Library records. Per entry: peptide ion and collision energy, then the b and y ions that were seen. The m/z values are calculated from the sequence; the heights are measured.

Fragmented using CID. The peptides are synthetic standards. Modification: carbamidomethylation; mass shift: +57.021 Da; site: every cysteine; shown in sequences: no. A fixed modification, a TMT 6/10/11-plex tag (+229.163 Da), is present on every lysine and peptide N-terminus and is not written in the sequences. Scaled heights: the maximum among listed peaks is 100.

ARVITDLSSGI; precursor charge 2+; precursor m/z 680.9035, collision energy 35
276.155 2 y(3)
363.187 3 y(4)
385.758 3 b(5)++
443.271 100 b(6)++
457.308 2 b(2)
476.271 2 y(5)
499.813 12 b(7)++
530.803 1 y(10)++
543.329 15 b(8)++
556.377 3 b(3)
586.845 25 b(9)++
591.298 1 y(6)
615.356 30 b(10)++
669.461 4 b(4)
770.509 2 b(5)
885.536 9 b(6)
998.620 11 b(7)
1085.652 9 b(8)
1172.684 2 b(9)
1229.705 3 b(10)

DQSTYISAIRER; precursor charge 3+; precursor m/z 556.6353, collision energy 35
175.119 13 y(1)
230.635 5 y(3)++
287.177 3 y(4)++
304.162 7 y(2)
322.696 6 y(5)++
345.197 17 b(1)
366.212 9 y(6)++
422.754 7 y(7)++
460.263 4 y(3)
473.256 11 b(2)
504.285 8 y(8)++
560.288 5 b(3)
573.347 5 y(4)
598.325 6 y(10)++
644.384 18 y(5)
661.335 40 b(4)
662.354 67 y(11)++
682.872 29 b(10)++
731.416 21 y(6)
747.393 100 b(11)++
824.399 48 b(5)
844.500 4 y(7)
937.483 8 b(6)
1007.563 2 y(8)
1024.515 2 b(7)
1095.552 2 b(8)

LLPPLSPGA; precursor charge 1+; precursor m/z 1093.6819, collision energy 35
343.254 7 b(1)
456.338 34 b(2)
541.298 2 y(6)
553.391 4 b(3)
638.351 100 y(7)
751.435 12 y(8)
763.528 21 b(5)
850.560 83 b(6)
1004.634 6 b(8)

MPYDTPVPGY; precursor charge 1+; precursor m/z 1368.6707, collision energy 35
532.277 2 y(5)
621.327 4 b(3)
633.324 1 y(6)
736.354 88 b(4)
837.401 35 b(5)
934.454 10 b(6)
1008.467 27 y(9)
1033.523 100 b(7)
1130.575 3 b(8)
1187.597 18 b(9)

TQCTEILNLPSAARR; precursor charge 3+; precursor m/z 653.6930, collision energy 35
329.193 20 y(6)++
331.218 3 b(1)
385.735 12 y(7)++
402.257 1 y(3)
442.757 8 y(8)++
459.276 7 b(2)
473.294 5 y(4)
499.299 10 y(9)++
555.841 53 y(10)++
560.326 6 y(5)
619.307 23 b(3)
620.362 8 y(11)++
657.379 2 y(6)
670.886 3 y(12)++
720.355 8 b(4)
750.901 9 y(13)++
770.463 8 y(7)
814.929 10 y(14)++
849.397 62 b(5)
884.506 15 y(8)
892.980 100 b(14)++
962.481 38 b(6)
997.590 1 y(9)
1075.566 8 b(7)
1110.674 1 y(10)
1189.608 16 b(8)
1302.693 7 b(9)

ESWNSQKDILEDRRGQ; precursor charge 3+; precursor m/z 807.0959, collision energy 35
258.654 4 y(4)++
359.213 4 b(1)
360.199 4 y(3)
446.245 2 b(2)
493.773 16 y(8)++
516.300 26 y(4)
551.286 2 y(9)++
631.327 3 y(5)
632.324 2 b(3)
659.861 4 b(7)++
717.375 31 b(8)++
729.915 3 y(10)++
746.367 8 b(4)
760.370 2 y(6)
773.917 8 b(9)++
793.944 2 y(11)++
830.459 8 b(10)++
833.399 1 b(5)
837.460 2 y(12)++
873.454 3 y(7)
894.980 14 b(11)++
952.494 100 b(12)++
961.458 2 b(6)
986.538 5 y(8)
987.521 5 y(14)++
1031.037 9 y(15)++
1101.565 4 y(9)
1108.595 2 b(14)++
1137.106 1 b(15)++
1433.743 12 b(8)
1903.980 1 b(12)